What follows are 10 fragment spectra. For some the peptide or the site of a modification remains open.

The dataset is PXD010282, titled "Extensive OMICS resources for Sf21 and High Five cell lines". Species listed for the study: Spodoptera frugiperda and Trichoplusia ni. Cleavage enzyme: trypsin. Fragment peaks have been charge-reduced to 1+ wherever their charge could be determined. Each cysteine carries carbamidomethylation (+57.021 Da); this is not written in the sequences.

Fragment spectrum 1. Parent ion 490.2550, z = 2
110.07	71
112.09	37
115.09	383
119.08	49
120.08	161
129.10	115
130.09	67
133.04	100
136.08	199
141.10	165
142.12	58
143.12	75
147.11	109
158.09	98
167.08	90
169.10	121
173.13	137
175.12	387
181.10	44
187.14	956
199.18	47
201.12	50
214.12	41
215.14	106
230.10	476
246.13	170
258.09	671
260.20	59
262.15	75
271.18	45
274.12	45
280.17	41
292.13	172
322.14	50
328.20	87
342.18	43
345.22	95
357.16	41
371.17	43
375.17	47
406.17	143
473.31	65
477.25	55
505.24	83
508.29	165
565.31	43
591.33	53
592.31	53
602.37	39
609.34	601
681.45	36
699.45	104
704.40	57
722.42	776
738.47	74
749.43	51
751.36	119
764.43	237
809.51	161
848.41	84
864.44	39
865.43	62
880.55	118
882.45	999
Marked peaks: none made
Best match: unidentified

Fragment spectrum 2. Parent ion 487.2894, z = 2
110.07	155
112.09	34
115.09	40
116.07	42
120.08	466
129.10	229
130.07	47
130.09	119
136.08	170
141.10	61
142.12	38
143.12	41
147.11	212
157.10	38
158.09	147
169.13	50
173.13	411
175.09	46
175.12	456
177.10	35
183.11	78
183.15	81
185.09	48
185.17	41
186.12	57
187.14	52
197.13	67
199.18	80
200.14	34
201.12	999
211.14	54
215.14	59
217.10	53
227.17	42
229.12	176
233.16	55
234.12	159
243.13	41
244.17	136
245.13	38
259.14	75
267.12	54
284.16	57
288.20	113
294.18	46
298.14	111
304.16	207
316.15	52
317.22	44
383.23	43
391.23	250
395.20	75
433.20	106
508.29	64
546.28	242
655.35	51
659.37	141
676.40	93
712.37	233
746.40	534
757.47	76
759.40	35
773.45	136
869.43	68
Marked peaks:
147.11 → y(1) +K
294.18 → y(2) +F
391.23 → y(3) +P
676.40 → y(6) +SVV
773.45 → y(7) +P
201.12 → b(2) +SL
129.10 → y(1)-H2O
130.09 → y(1)-NH3
659.37 → y(6)-NH3
183.11 → b(2)-H2O
173.13 → a(2)
284.16 → int. PSV
383.23 → int. PSVV
120.08 → imm(F)
Best match: SLPSVVPFK (fair)

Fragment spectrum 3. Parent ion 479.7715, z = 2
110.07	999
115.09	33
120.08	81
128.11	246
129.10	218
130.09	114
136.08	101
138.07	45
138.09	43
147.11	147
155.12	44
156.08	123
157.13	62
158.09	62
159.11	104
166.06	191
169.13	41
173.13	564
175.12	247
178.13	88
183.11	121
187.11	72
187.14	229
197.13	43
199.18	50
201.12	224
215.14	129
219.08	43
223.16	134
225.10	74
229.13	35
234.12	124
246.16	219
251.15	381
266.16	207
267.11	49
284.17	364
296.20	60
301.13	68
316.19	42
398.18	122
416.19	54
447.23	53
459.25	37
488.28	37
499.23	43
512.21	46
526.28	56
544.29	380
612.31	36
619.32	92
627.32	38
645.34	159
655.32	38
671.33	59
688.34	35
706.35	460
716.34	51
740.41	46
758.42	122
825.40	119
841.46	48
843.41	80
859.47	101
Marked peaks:
147.11 → y(1) +K
284.17 → y(2) +H
447.23 → y(3) +Y
544.29 → y(4) +P
645.34 → y(5) +T
758.42 → y(6) +L
859.47 → y(7) +T
201.12 → b(2) +VT
129.10 → y(1)-H2O
130.09 → y(1)-NH3
266.16 → y(2)-H2O
526.28 → y(4)-H2O
627.32 → y(5)-H2O
740.41 → y(6)-H2O
841.46 → y(7)-H2O
183.11 → b(2)-H2O
296.20 → b(3)-H2O
173.13 → a(2)
187.14 → int. TL-CO
197.13 → int. TL-H2O
215.14 → int. TL
301.13 → int. YH
316.19 → int. TLT
398.18 → int. PYH
499.23 → int. TPYH
110.07 → imm(H)
136.08 → imm(Y)
Best match: VTLTPYHK (firm)

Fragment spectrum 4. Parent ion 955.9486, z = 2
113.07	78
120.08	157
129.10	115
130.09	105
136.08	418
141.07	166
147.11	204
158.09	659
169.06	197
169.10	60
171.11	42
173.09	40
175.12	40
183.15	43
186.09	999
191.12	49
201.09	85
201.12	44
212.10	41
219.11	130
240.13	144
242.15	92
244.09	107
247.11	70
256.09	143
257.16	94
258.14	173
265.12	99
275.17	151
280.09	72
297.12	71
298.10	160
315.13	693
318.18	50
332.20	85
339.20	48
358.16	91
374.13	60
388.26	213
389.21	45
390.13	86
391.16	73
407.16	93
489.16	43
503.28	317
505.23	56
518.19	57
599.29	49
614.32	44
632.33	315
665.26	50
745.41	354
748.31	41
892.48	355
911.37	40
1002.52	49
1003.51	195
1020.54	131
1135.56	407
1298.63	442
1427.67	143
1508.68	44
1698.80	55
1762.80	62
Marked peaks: none made
Best match: not identified

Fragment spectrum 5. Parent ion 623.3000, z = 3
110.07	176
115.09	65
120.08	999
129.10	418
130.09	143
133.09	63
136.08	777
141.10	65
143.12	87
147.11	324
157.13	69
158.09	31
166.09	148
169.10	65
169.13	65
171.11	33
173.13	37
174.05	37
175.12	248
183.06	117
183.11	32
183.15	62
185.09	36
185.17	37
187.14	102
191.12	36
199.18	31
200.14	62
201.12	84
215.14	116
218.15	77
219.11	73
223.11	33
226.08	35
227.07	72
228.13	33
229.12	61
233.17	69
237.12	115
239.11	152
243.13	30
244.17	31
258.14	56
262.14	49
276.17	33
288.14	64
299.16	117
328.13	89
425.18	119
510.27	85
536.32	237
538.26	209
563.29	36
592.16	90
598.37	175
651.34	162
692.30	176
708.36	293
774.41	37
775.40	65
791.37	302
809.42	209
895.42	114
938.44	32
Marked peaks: none made
Best match: unassigned

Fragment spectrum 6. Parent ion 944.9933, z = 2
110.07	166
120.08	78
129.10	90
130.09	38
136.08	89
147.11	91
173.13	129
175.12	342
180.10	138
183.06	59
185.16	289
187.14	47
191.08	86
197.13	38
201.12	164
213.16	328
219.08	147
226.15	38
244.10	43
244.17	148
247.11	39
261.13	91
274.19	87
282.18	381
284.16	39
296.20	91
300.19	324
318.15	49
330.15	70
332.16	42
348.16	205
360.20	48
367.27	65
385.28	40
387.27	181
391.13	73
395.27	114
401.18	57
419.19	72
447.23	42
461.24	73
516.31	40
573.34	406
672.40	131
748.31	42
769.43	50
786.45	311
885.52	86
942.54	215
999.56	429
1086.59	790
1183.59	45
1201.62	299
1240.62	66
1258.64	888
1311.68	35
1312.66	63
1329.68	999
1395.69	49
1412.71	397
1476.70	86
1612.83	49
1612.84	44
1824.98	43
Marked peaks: none made
Best match: none found

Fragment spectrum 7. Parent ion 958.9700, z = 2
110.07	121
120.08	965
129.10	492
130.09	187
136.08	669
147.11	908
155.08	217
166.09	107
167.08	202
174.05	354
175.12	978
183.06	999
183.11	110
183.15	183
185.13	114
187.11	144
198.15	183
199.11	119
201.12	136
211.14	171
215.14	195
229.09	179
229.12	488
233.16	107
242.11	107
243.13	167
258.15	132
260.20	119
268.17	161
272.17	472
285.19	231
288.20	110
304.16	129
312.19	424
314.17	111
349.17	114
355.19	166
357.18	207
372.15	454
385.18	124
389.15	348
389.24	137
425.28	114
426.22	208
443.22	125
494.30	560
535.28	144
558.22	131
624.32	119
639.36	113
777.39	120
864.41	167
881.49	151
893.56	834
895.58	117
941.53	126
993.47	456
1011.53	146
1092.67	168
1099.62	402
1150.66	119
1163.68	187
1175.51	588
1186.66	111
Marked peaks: none made
Best match: no confident match

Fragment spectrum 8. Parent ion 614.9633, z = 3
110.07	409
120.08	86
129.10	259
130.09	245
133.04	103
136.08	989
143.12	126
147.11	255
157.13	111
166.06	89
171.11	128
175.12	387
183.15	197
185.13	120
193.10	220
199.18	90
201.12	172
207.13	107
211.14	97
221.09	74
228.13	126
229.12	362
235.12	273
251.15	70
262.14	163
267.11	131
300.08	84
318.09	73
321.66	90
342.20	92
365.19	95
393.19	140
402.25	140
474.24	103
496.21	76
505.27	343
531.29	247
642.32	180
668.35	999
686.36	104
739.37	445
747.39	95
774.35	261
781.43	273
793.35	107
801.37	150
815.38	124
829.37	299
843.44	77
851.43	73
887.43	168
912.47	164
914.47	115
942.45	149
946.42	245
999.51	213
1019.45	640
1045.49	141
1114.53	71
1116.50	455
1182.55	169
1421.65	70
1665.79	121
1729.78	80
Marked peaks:
175.12 → y(1) +R
1729.78 → y(15)
171.11 → b(2) +IG
228.13 → b(3) +G
946.42 → y(8)-CH4SO
1045.49 → y(9)-CH4SO
1182.55 → y(10)-CH4SO
1665.79 → y(15)-CH4SO
143.12 → a(2)
110.07 → imm(H)
120.08 → imm(F)
Best match: IGGIQQHVM(+15.99)SEGMHFR (tentative); or IGGIQQHVMSEGM(+15.99)HFR (tentative)

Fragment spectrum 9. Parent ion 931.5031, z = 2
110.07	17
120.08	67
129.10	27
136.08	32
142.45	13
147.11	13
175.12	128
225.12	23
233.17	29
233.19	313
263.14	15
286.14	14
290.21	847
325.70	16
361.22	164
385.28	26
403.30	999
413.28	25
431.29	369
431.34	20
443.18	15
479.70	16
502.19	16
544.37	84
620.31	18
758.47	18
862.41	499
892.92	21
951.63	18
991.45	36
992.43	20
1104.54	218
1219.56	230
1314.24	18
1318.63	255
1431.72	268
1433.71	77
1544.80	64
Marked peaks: none made
Best match: not identified

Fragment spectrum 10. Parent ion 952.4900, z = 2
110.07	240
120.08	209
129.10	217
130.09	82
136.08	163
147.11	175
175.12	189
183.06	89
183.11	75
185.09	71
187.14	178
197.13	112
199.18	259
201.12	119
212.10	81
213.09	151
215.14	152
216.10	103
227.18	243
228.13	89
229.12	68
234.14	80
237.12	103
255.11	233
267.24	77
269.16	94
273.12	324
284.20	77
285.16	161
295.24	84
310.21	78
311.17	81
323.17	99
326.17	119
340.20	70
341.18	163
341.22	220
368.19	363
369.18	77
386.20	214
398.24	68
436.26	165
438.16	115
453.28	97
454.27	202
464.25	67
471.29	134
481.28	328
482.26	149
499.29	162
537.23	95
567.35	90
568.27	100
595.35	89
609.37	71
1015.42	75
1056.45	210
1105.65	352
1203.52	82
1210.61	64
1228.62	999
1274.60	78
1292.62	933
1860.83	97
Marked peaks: none made
Best match: no confident match